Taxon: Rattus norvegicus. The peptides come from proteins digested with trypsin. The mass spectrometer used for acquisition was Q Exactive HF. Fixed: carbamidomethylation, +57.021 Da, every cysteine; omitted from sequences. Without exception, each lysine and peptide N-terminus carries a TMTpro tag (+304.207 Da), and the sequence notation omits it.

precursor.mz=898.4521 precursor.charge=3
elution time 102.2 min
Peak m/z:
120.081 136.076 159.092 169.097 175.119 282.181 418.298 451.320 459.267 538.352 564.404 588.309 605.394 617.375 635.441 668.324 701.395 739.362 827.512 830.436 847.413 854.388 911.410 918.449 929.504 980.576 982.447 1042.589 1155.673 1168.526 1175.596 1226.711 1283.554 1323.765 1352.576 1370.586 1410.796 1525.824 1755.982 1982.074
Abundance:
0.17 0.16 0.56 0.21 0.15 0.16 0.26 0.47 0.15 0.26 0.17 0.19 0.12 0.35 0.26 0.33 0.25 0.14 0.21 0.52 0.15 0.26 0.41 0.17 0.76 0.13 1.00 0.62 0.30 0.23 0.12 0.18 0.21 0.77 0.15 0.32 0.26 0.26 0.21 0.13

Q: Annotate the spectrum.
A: [(159.092, "Imm-W"), (169.097, "internal PA"), (175.119, "y1"), (282.181, "internal PAL"), (459.267, "y4"), (588.309, "y5"), (668.324, "b3"), (701.395, "y6"), (739.362, "b4"), (830.436, "y7"), (847.413, "b6-CH4SO"), (854.388, "b5"), (911.410, "b6"), (918.449, "b7-CH4SO"), (929.504, "y8"), (982.447, "b7"), (1042.589, "y9"), (1155.673, "y10"), (1168.526, "b8"), (1226.711, "y11"), (1283.554, "b9"), (1323.765, "y12"), (1352.576, "b10-H2O"), (1370.586, "b10"), (1410.796, "y13"), (1525.824, "y14")]

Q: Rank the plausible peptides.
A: DTM(+15.99)ADGAWDSPALLVELENAVR (prob. 99%)

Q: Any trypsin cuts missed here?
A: None were missed.

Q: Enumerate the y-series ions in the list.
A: y1, y4, y5, y6, y7, y8, y9, y10, y11, y12, y13 and y14.